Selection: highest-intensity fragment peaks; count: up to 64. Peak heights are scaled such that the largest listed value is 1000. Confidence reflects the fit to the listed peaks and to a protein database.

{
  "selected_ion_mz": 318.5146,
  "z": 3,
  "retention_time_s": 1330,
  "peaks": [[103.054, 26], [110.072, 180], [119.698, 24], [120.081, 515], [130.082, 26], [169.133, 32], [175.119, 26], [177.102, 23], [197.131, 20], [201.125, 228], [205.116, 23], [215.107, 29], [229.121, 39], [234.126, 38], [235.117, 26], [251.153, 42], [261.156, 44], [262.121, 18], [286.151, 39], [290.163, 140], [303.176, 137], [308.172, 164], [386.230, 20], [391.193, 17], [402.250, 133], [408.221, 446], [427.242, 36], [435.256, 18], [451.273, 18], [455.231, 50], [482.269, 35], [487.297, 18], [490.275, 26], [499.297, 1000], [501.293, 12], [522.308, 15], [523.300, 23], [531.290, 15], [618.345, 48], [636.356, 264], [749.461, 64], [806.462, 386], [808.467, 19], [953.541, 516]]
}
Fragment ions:
| m/z | ion |
|---|---|
| 175.12 | y1 |
| 303.18 | y3 |
| 402.25 | y4 |
| 499.30 | y5 |
| 636.36 | y6 |
| 806.46 | y8 |
| 455.23 | b4 |
| 286.15 | y3-NH3 |
| 482.27 | y5-NH3 |
| 177.10 | a2 |
| 427.24 | a4 |
| 235.12 | internal HP |
| 308.17 | internal GIH |
| 110.07 | imm. H |
| 120.08 | imm. F |
Potential peptides: {"FGIHPVAGR": 0.99}
Chemical formula: C44H68N14O10
Precursor error: -2.4 ppm
Intensity explained: 60%
Neutral mass: 952.522 Da
Residues the ladder does not order: G2-I3, A7-G8

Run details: Protease used: trypsin.